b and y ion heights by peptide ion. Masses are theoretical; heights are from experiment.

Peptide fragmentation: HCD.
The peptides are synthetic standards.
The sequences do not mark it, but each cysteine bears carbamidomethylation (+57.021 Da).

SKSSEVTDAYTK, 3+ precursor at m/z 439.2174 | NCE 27
147.113 ... 14% y1+
216.134 ... 12% b2+
248.160 ... 27% y2+
260.124 ... 7% b5++
299.148 ... 2% y5++
303.166 ... 3% b3+
309.658 ... 2% b6++
349.671 ... 15% y6++
360.182 ... 12% b7++
390.198 ... 6% b4+
399.206 ... 2% y7++
411.224 ... 24% y3+
482.261 ... 40% y4+
519.241 ... 80% b5+
585.270 ... 4% b11++
597.288 ... 71% y5+
618.309 ... 30% b6+
698.336 ... 100% y6+
719.357 ... 2% b7+
797.404 ... 8% y7+
834.384 ... 3% b8+

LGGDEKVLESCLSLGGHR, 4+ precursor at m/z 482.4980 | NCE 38
171.113 ... 13% b2+
175.119 ... 35% y1+
185.103 ... 4% y3++
213.614 ... 5% y4++
228.134 ... 3% b3+
270.156 ... 4% y5++
312.178 ... 4% y2+
313.672 ... 2% y6++
343.161 ... 3% b4+
369.199 ... 10% y3+
426.221 ... 100% y4+
471.251 ... 2% b9++
472.204 ... 3% b5+
514.767 ... 2% b10++
539.305 ... 46% y5+
600.299 ... 5% b6+
626.337 ... 80% y6+
699.367 ... 17% b7+
739.421 ... 20% y7+
812.451 ... 6% b8+
899.452 ... 6% y8+
941.494 ... 5% b9+
986.484 ... 6% y9+
1028.526 ... 2% b10+
1115.526 ... 2% y10+
1188.557 ... 1% b11+

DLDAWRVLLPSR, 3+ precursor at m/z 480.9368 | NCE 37
175.119 ... 22% y1+
180.106 ... 2% y3++
229.118 ... 13% b2+
262.151 ... 4% y2+
344.145 ... 5% b3+
359.204 ... 30% y3+
420.774 ... 4% y7++
472.288 ... 15% y4+
513.814 ... 15% y8++
549.333 ... 61% y9++
585.372 ... 16% y5+
606.846 ... 100% y10++
663.388 ... 2% y11++
684.440 ... 17% y6+
757.363 ... 4% b6+
856.431 ... 3% b7+
969.515 ... 2% b8+

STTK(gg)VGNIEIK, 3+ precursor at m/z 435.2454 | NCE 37
147.113 ... 91% y1+
189.087 ... 47% b2+
251.665 ... 2% y4++
260.197 ... 100% y2+
389.239 ... 41% y3+
502.324 ... 37% y4+
532.273 ... 6% b4+
616.366 ... 16% y5+
673.388 ... 97% y6+
772.456 ... 60% y7+
1014.594 ... 3% y8+

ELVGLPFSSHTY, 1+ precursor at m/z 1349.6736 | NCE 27
399.224 ... 3% b4+
420.188 ... 11% y3+
507.220 ... 7% y4+
512.308 ... 4% b5+
594.252 ... 11% y5+
609.361 ... 2% b6+
741.320 ... 1% y6+
756.429 ... 2% b7+
838.373 ... 100% y7+
843.461 ... 3% b8+
930.493 ... 3% b9+
951.457 ... 9% y8+
1008.479 ... 22% y9+
1067.552 ... 17% b10+
1107.547 ... 8% y10+
1168.600 ... 24% b11+
1220.631 ... 3% y11+

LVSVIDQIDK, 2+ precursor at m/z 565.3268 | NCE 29
147.113 ... 2% y1+
213.160 ... 32% b2+
262.140 ... 4% y2+
300.192 ... 8% b3+
375.224 ... 4% y3+
399.260 ... 2% b4+
503.282 ... 5% y4+
618.309 ... 12% y5+
731.393 ... 27% y6+
830.462 ... 10% y7+
917.494 ... 100% y8+
1016.562 ... 6% y9+